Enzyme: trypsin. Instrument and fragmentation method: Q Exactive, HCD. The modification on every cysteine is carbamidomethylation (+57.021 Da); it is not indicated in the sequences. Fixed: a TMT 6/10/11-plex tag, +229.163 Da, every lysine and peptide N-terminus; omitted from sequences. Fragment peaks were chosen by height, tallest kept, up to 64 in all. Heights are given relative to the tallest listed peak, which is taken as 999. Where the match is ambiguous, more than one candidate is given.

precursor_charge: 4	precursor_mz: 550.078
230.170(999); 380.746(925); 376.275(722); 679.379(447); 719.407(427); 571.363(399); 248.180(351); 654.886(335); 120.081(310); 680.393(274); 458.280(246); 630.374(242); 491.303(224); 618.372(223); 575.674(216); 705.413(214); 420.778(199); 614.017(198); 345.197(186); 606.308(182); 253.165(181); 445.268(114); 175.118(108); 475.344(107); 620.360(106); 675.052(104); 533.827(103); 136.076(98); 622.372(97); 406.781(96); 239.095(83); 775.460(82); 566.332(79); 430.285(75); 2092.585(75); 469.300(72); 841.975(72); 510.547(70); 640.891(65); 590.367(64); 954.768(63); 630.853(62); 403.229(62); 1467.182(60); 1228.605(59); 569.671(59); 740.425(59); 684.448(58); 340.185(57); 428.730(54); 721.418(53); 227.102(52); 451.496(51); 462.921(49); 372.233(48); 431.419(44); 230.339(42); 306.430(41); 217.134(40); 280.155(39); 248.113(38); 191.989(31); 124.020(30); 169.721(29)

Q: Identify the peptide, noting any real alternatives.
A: DILLRPELEELRN[Deamidated]K
Est. probability: 0.99
Other contenders: none

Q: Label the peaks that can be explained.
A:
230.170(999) intact tag; 380.746(925) y(4)++; 376.275(722) y(1); 679.379(447) y(9)++; 719.407(427) b(10)++; 571.363(399) b(3); 248.180(351) ?; 654.886(335) b(9)++; 120.081(310) ?; 680.393(274) ?; 458.280(246) b(2); 630.374(242) y(3)-NH3; 491.303(224) y(2); 618.372(223) y(13)+++; 575.674(216) ?; 705.413(214) ?; 420.778(199) b(5)++; 614.017(198) ?; 345.197(186) b(1); 606.308(182) ?; 253.165(181) ?; 445.268(114) y(5)++; 175.118(108) ?; 475.344(107) ?; 620.360(106) ?; 675.052(104) ?; 533.827(103) b(7)++; 136.076(98) ?; 622.372(97) ?; 406.781(96) ?; 239.095(83) ?; 775.460(82) ?; 566.332(79) y(7)++; 430.285(75) a(2); 2092.585(75) ?; 469.300(72) b(6)++; 841.975(72) ?; 510.547(70) ?; 640.891(65) ?; 590.367(64) b(8)++; 954.768(63) ?; 630.853(62) y(8)++; 403.229(62) ?; 1467.182(60) ?; 1228.605(59) ?; 569.671(59) b(12)+++; 740.425(59) ?; 684.448(58) b(4); 340.185(57) internal-PEL; 428.730(54) ?; 721.418(53) ?; 227.102(52) internal-PE; 451.496(51) ?; 462.921(49) ?; 372.233(48) y(4)-NH3++; 431.419(44) ?; 230.339(42) ?; 306.430(41) ?; 217.134(40) ?; 280.155(39) ?; 248.113(38) ?; 191.989(31) ?; 124.020(30) ?; 169.721(29) ?